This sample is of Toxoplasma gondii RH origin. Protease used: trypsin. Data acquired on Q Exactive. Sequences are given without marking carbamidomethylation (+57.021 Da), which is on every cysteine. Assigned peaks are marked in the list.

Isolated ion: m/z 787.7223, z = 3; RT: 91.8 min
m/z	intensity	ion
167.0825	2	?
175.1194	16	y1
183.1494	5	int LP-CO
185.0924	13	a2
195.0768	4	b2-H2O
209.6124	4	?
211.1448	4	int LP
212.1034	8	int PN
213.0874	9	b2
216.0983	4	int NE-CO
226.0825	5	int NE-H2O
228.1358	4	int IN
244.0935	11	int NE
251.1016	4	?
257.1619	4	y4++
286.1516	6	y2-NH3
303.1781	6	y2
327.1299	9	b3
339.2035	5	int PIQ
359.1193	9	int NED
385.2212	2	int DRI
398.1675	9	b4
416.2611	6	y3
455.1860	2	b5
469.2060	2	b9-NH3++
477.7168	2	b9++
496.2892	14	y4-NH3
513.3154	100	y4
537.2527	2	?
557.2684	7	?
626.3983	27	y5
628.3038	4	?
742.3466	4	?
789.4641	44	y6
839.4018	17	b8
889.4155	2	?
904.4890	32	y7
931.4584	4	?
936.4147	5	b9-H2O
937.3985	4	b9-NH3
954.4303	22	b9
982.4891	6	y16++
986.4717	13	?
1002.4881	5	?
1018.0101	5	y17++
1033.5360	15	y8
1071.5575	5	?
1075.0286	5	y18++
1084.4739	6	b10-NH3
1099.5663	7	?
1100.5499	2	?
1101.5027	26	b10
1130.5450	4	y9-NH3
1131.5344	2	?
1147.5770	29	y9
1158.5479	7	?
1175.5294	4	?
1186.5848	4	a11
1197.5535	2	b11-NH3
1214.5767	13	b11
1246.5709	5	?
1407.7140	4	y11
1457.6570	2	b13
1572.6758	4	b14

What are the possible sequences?
1. DPNAGDRIDFINEDYLPIQR: 0.99

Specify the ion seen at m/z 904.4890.
That's y7 at m/z 904.4890, in other words the last 7 residues (DYLPIQR), charge 1+.